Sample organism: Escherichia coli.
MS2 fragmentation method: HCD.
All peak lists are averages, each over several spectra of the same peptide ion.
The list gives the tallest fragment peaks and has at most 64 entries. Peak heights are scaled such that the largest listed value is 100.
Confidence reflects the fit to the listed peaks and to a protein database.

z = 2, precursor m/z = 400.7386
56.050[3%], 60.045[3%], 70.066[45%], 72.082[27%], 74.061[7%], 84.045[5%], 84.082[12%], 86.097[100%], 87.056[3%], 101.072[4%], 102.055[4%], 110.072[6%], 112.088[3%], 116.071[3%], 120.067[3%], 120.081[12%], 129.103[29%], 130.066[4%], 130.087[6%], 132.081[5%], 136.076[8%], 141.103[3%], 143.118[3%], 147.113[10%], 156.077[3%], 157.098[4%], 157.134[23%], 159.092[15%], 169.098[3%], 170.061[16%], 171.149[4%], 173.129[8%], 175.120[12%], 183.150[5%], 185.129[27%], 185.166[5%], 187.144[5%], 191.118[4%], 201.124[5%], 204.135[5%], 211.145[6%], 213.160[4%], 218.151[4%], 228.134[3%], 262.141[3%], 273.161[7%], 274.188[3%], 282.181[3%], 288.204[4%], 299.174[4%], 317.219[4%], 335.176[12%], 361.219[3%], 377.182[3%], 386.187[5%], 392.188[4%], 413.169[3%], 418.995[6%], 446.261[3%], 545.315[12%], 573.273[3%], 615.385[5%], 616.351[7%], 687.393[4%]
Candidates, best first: {"LAAPIMGK": 0.99}
Modified residues: none
Elemental formula: C36H65N9O9S
Calculated monoisotopic mass: 799.4626 Da
Protein match: Regulatory protein RecX (recX, P33596)
Residues: 36-43
Order taken from the database: P4-I5
Marked peaks:
56.050[3%] (?), 60.045[3%] (?), 70.066[45%] (imm. P), 72.082[27%] (?), 74.061[7%] (?), 84.045[5%] (?), 84.082[12%] (imm. K-NH3), 86.097[100%] (imm. L/I), 87.056[3%] (?), 101.072[4%] (?), 102.055[4%] (?), 110.072[6%] (?), 112.088[3%] (?), 116.071[3%] (?), 120.067[3%] (?), 120.081[12%] (?), 129.103[29%] (y1-H2O), 130.066[4%] (?), 130.087[6%] (y1-NH3), 132.081[5%] (?), 136.076[8%] (?), 141.103[3%] (AP-CO internal), 143.118[3%] (?), 147.113[10%] (y1), 156.077[3%] (?), 157.098[4%] (?), 157.134[23%] (a2), 159.092[15%] (?), 169.098[3%] (AP internal), 170.061[16%] (?), 171.149[4%] (?), 173.129[8%] (?), 175.120[12%] (?), 183.150[5%] (PI-CO internal), 185.129[27%] (b2), 185.166[5%] (?), 187.144[5%] (?), 191.118[4%] (?), 201.124[5%] (?), 204.135[5%] (y2), 211.145[6%] (PI internal), 213.160[4%] (?), 218.151[4%] (?), 228.134[3%] (?), 262.141[3%] (?), 273.161[7%] (y5²⁺), 274.188[3%] (?), 282.181[3%] (API internal), 288.204[4%] (?), 299.174[4%] (?), 317.219[4%] (?), 335.176[12%] (y3), 361.219[3%] (?), 377.182[3%] (?), 386.187[5%] (?), 392.188[4%] (?), 413.169[3%] (?), 418.995[6%] (?), 446.261[3%] (?), 545.315[12%] (y5), 573.273[3%] (?), 615.385[5%] (?), 616.351[7%] (y6), 687.393[4%] (y7)